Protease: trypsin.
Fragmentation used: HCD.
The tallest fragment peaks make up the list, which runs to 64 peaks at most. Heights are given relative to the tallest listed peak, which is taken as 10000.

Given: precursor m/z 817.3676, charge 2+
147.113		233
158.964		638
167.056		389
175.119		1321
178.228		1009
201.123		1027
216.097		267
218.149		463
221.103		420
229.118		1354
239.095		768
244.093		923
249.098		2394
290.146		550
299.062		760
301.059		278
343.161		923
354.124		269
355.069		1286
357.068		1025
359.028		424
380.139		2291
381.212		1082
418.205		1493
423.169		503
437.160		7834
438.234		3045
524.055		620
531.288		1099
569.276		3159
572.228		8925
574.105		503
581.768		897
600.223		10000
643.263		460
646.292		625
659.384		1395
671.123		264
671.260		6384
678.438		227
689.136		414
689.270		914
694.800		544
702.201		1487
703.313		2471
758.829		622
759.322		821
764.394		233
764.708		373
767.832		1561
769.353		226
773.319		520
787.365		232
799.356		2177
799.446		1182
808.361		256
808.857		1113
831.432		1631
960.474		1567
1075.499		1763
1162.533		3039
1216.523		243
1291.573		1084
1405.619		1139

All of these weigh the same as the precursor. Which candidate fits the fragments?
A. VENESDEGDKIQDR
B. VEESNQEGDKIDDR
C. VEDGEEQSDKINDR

Chosen: A (VENESDEGDKIQDR). b and y ions matched in the spectrum: 18 for A, 7 for B and 6 for C.

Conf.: 0.99
Identified fragments: 175.119 -> y1, 201.123 -> a2, 229.118 -> b2, 290.146 -> y2, 343.161 -> b3, 418.205 -> y3, 531.288 -> y4, 581.768 -> y10++, 646.292 -> y11++, 659.384 -> y5, 694.800 -> y12-NH3++, 703.313 -> y12++, 758.829 -> y13-H2O++, 759.322 -> y13-NH3++, 767.832 -> y13++, 808.361 -> prec-H2O++, 808.857 -> prec-NH3++, 831.432 -> y7, 960.474 -> y8, 1075.499 -> y9, 1162.533 -> y10, 1216.523 -> b11, 1291.573 -> y11, 1405.619 -> y12